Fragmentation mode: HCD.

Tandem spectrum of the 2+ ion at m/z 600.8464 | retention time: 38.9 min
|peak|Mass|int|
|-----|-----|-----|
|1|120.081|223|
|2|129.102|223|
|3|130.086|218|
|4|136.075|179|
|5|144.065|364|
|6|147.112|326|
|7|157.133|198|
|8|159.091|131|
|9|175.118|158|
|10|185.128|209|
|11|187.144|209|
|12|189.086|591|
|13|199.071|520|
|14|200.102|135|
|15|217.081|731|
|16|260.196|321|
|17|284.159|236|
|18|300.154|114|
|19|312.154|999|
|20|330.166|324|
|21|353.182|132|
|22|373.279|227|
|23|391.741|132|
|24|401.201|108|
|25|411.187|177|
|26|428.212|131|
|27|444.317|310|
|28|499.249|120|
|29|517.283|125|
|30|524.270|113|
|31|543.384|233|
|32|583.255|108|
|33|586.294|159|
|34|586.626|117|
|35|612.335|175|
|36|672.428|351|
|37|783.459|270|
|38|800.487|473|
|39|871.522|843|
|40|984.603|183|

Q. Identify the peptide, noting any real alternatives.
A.
#1 DTLAQEVALLK | confident

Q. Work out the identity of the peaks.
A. {"147.112": "y1", "260.196": "y2", "373.279": "y3", "444.317": "y4", "543.384": "y5", "672.428": "y6", "800.487": "y7", "871.522": "y8", "984.603": "y9", "217.081": "b2", "330.166": "b3", "401.201": "b4", "129.102": "y1-H2O", "130.086": "y1-NH3", "783.459": "y7-NH3", "391.741": "y7-H2O^2+", "199.071": "b2-H2O", "312.154": "b3-H2O", "189.086": "a2", "157.133": "int LA-CO", "185.128": "int LA", "200.102": "int AQ", "300.154": "int EVA", "428.212": "int AQEV"}

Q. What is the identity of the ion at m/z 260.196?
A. m/z 260.196 is identified as y2, representing the last 2 residues (LK), charge 1+.

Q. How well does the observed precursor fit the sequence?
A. Calc. m/z 600.8454, error +1.7 ppm.